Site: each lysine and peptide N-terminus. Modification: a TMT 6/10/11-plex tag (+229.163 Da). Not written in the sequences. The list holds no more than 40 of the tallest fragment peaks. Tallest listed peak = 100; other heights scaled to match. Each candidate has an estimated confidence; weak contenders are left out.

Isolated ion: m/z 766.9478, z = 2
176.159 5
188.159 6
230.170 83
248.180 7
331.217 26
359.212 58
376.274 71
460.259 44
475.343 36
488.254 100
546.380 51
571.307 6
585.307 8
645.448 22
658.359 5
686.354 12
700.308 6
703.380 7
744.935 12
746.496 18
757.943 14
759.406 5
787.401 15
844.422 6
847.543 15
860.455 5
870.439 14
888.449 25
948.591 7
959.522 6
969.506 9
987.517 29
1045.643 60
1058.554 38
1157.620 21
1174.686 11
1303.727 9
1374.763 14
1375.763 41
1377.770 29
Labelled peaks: 376.274 y1 +K, 475.343 y2 +V, 546.380 y3 +A, 645.448 y4 +V, 746.496 y5 +T, 847.543 y6 +T, 948.591 y7 +T, 1045.643 y8 +P, 1174.686 y9 +E, 359.212 b1 +E, 488.254 b2 +E, 585.307 b3 +P, 686.354 b4 +T, 787.401 b5 +T, 888.449 b6 +T, 987.517 b7 +V, 1058.554 b8 +A, 1157.620 b9 +V, 870.439 b6-H2O, 969.506 b7-H2O, 331.217 a1, 460.259 a2, 658.359 a4, 759.406 a5, 860.455 a6, 959.522 a7, 757.943 prec-H2O^2+, 571.307 internal-PTTTVA, 230.170 cleaved tag
Interpretation: EEPTTTVAVK (99%)
Modifications: only the fixed ones
Molecular formula: C62[13C]8H119N13[15N]2O22
Calculated monoisotopic mass: 1531.8863 Da
Error: -3.4 ppm
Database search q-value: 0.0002
Observed mass: 1531.881 Da
Residues whose order the peaks leave open: none

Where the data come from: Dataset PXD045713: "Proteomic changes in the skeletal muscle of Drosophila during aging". Taxon: Drosophila melanogaster. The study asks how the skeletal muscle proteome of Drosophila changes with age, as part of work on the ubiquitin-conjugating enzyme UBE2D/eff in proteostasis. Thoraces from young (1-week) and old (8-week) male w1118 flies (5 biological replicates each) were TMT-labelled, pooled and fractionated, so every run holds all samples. Sample details: run type: fraction series; strain: w1118; material: thorax (skeletal muscle), male; mixed conditions: age 1 week and 8 weeks; fraction: 5. Digestion of the proteins employed trypsin. Which instrument and fragmentation? Orbitrap Fusion and HCD.